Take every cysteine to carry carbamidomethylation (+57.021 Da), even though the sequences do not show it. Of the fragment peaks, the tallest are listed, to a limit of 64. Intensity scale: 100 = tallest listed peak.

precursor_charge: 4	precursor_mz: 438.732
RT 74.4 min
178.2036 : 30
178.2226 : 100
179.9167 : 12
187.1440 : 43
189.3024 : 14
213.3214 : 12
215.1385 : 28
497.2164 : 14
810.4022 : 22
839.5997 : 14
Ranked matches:
#1 TLISDIEAVK[GG]AGHHF - 60%
Interpreted peaks:
ion	m/z
a2	187.14
b2	215.14
y4	497.22
y6	810.40

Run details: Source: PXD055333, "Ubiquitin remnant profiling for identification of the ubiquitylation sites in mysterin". Organism: Homo sapiens. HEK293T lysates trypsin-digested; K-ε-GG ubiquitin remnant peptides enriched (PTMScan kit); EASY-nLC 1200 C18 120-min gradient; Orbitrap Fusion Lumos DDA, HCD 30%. Experimental condition: strain: HEK293T; material: cells; genotype: mysterin RING finger and RZ finger mutant (H4014N/H4509A) overexpression; extract: K-ε-GG ubiquitin remnant peptide enrichment. The digest was prepared with trypsin. Spectra from Orbitrap Fusion Lumos, fragmentation method HCD.